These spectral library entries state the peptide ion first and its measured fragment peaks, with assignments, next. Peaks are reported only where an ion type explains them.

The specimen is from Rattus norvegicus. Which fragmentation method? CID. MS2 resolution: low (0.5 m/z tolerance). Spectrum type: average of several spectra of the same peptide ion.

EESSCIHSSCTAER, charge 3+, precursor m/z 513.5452
#1 175.10|130 [y(1)]
#2 241.20|112 [b(2)-H2O]
#3 304.30|121 [y(2)]
#4 328.20|107 [b(3)-H2O]
#5 375.30|265 [y(3)]
#6 476.30|398 [y(4)]
#7 477.10|170 [y(4) M+1]
#8 553.60|999 [y(10)++]
#9 579.40|187 [y(5)]
#10 597.20|394 [y(11)++]
#11 641.00|667 [y(12)++]
Assignment confidence: 99%

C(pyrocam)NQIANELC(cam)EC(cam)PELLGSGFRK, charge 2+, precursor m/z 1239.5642
#1 386.10|212 [b(3)]
#2 471.20|75 [a(4)]
#3 499.10|251 [b(4)]
#4 570.20|229 [b(5)]
#5 571.20|70 [b(5) M+1]
#6 651.40|444 [y(6)]
#7 652.40|128 [y(6) M+1]
#8 764.50|266 [y(7)]
#9 765.50|91 [y(7) M+1]
#10 796.30|94 [b(7)-NH3]
#11 813.30|999 [b(7)]
#12 814.30|331 [b(7) M+1]
#13 833.70|71 [y(14)++]
#14 877.50|352 [y(8)]
#15 878.60|156 [y(8) M+1]
#16 909.30|77 [b(8)-NH3]
#17 926.30|168 [b(8)]
#18 927.30|78 [b(8) M+1]
#19 955.20|196 [y(16)++]
#20 990.60|256 [y(17)++]
#21 1047.20|120 [y(18)++]
#22 1085.50|106 [y(10)-H2O]
#23 1086.50|107 [b(9)]
#24 1103.60|902 [y(10)]
#25 1104.60|448 [y(10) M+1]
#26 1263.60|163 [y(11)]
#27 1264.60|126 [y(11) M+1]
#28 1374.60|79 [y(12)-H2O]
#29 1392.60|274 [y(12)]
#30 1393.60|171 [y(12) M+1]
#31 1534.60|72 [y(13)-H2O]
#32 1535.70|120 [y(13)-NH3]
#33 1536.60|74 [y(13)-NH3 M+1]
#34 1552.60|550 [y(13)]
#35 1553.60|410 [y(13) M+1]
#36 1665.70|354 [y(14)]
#37 1666.70|286 [y(14) M+1]
#38 1794.80|108 [y(15)]
#39 1795.80|97 [y(15) M+1]
#40 1908.80|145 [y(16)]
#41 1909.80|132 [y(16) M+1]
#42 1979.80|102 [y(17)]
#43 1980.90|117 [y(17) M+1]
Assignment confidence: 99%

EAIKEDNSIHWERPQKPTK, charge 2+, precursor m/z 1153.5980
#1 668.40|281 [b(6)-H2O]
#2 669.40|67 [b(6)-H2O M+1]
#3 686.30|179 [b(6)]
#4 698.40|146 [y(6)]
#5 811.10|77 [y(13)++]
#6 854.50|428 [y(7)]
#7 855.60|141 [y(7) M+1]
#8 965.50|78 [y(8)-H2O]
#9 981.80|363 [b(16)++]
#10 983.60|169 [y(8)]
#11 1080.80|999 [b(18)++]
#12 1089.50|863 [y(18)++]
#13 1119.50|157 [b(10)-H2O]
#14 1120.70|93 [b(10)-H2O M+1]
#15 1144.70|157 [parent-H2O++]
#16 1305.50|90 [b(11)-H2O]
#17 1306.60|397 [y(10)]
#18 1307.70|162 [y(10) M+1]
#19 1323.60|103 [b(11)]
#20 1434.60|233 [b(12)-H2O]
#21 1452.60|253 [b(12)]
#22 1453.60|131 [b(12) M+1]
#23 1506.70|76 [y(12)]
#24 1602.80|71 [y(13)-H2O]
#25 1603.80|99 [y(13)-NH3]
#26 1608.70|189 [b(13)]
#27 1609.70|96 [b(13) M+1]
#28 1620.80|719 [y(13)]
#29 1621.80|389 [y(13) M+1]
#30 1735.80|135 [y(14)]
#31 1736.80|99 [y(14) M+1]
#32 1962.00|68 [b(16)]
Assignment confidence: 99%